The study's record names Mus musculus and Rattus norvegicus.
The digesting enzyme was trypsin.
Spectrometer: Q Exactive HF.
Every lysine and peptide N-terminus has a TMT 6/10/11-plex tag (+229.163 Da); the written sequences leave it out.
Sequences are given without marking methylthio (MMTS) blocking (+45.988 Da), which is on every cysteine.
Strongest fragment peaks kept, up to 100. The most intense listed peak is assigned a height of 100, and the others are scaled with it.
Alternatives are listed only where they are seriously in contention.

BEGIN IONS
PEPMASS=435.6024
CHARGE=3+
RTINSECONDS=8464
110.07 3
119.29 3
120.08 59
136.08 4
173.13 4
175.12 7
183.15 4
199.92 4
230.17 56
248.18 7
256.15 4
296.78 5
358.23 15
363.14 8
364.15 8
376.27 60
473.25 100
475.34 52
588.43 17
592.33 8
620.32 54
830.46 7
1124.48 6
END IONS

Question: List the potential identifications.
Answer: QDFPLVK (near certain, 99%)

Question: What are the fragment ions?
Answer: [(376.27, "y1"), (475.34, "y2"), (588.43, "y3"), (358.23, "b1"), (473.25, "b2"), (620.32, "b3"), (830.46, "b5"), (592.33, "a3"), (120.08, "immonium F"), (230.17, "tag ion")]